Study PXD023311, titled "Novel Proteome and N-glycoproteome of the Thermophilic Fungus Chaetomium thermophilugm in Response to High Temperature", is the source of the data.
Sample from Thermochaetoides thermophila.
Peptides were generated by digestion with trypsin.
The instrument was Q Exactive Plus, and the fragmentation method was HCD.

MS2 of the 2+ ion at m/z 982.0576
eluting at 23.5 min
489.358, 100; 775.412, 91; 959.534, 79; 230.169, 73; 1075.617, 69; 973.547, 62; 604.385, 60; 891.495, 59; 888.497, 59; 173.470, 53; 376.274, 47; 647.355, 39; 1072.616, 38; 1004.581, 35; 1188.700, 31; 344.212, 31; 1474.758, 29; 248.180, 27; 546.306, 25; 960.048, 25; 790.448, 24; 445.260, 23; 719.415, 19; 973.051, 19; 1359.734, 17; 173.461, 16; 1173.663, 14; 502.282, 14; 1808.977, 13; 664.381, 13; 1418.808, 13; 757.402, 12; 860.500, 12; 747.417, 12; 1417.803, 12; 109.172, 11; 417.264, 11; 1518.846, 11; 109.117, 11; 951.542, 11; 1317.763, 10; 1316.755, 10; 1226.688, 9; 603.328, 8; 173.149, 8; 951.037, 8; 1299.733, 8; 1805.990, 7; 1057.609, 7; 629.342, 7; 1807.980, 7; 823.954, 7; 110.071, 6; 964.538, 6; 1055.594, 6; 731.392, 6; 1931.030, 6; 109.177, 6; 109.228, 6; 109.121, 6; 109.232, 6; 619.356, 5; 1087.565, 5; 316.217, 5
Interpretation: (+229.16)-NTTTQIAITADDLK(+229.16)
Match confidence: 99%
Modifications: a TMT 6/10/11-plex tag on the N-terminus and a TMT 6/10/11-plex tag on K14; Precursor error: -1.7 ppm; Bond coverage: 13 of 13; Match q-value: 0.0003; Organism: Chaetomium thermophilum; Residues whose order the peaks leave open: none
Peak annotations:
489.358, 100 [y2]; 775.412, 91 [b5]; 959.534, 79 [b7]; 230.169, 73 [whole tag]; 1075.617, 69 [y8]; 973.547, 62 [prec-NH3^2]; 604.385, 60 [y3]; 891.495, 59 [y6]; 888.497, 59 [b6]; 173.470, 53 [?]; 376.274, 47 [y1]; 647.355, 39 [b4]; 1072.616, 38 [b8]; 1004.581, 35 [y7]; 1188.700, 31 [y9]; 344.212, 31 [b1]; 1474.758, 29 [b12]; 248.180, 27 [?]; 546.306, 25 [b3]; 960.048, 25 [?]; 790.448, 24 [y5]; 445.260, 23 [b2]; 719.415, 19 [y4]; 973.051, 19 [prec-H2O^2]; 1359.734, 17 [b11]; 173.461, 16 [?]; 1173.663, 14 [b9]; 502.282, 14 [?]; 1808.977, 13 [?]; 664.381, 13 [?]; 1418.808, 13 [y11 M+1]; 757.402, 12 [b5-H2O]; 860.500, 12 [a6]; 747.417, 12 [a5]; 1417.803, 12 [y11]; 109.172, 11 [?]; 417.264, 11 [a2]; 1518.846, 11 [y12]; 109.117, 11 [?]; 951.542, 11 [?]; 1317.763, 10 [y10 M+1]; 1316.755, 10 [y10]; 1226.688, 9 [b10-H2O]; 603.328, 8 [?]; 173.149, 8 [?]; 951.037, 8 [?]; 1299.733, 8 [y10-NH3]; 1805.990, 7 [?]; 1057.609, 7 [y8-H2O]; 629.342, 7 [b4-H2O]; 1807.980, 7 [?]; 823.954, 7 [?]; 110.071, 6 [?]; 964.538, 6 [?]; 1055.594, 6 [b8-NH3]; 731.392, 6 [?]; 1931.030, 6 [?]; 109.177, 6 [?]; 109.228, 6 [?]; 109.121, 6 [?]; 109.232, 6 [?]; 619.356, 5 [a4]; 1087.565, 5 [?]; 316.217, 5 [a1]